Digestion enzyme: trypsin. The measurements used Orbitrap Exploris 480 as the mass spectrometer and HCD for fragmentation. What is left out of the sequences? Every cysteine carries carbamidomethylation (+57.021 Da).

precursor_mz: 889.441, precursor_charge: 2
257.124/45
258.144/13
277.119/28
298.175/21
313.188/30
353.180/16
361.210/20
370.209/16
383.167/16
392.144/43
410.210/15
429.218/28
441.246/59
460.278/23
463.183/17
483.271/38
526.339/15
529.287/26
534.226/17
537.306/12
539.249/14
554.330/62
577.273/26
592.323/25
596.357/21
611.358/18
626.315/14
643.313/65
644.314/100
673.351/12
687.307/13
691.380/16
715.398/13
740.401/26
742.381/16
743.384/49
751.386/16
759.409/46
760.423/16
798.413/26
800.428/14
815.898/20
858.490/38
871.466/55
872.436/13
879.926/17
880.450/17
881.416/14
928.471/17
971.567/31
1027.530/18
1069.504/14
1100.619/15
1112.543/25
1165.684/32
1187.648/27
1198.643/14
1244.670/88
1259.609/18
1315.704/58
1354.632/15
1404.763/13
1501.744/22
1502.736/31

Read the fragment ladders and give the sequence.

From precursor m/z 889.441 and charge 2+, the neutral mass comes to 1776.867 Da.

y series | from C-terminus | start H2O + H+ (19.018):
y(n) 483.271: +464.253 = unidentified residues
y(n) 596.357: +113.086 = L/I
y(n) 759.409: +163.052 = Y
y(n) 858.490: +99.081 = V
y(n) 971.567: +113.077 = L/I
y(n) 1100.619: +129.052 = E
y(n) 1187.648: +87.029 = S
y(n) 1244.670: +57.022 = G
y(n) 1315.704: +71.034 = A
Step from the last y ion to MH+: 462.17 = unidentified residues

The b-ion series, read from the N-terminus, with a start of 1.007 (one proton):
b2 277.119: +276.112 = a mass that would fit E + F
b3 392.144: +115.025 = D
b4 463.183: +71.039 = A
b5 534.226: +71.043 = A

That gives {276.112}DAAGSELVYL{464.253}; these steps do not settle the rest. L is written for L/I.

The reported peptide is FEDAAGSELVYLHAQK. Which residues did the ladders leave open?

The gap of 276.112 is FE, calculated 276.111.
The gap of 464.253 is HAQK, calculated 464.250.
Calculated mass 1776.868 Da; observed 1776.867 Da.

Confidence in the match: 0.99
Annotated peaks: y11 1244.670, y12 1315.704, y6 759.409, b3 392.144, y4 483.271, y7 858.490, y8 971.567, y14 isotope 1502.736, b2 277.119, y10 1187.648, y14 1501.744, y5 596.357, y15^2+ 815.898, b5 534.226, precursor-H2O^2+ 880.450, b4 463.183, y6-NH3 742.381, y14^2+ 751.386, y9 1100.619, y2-NH3 258.144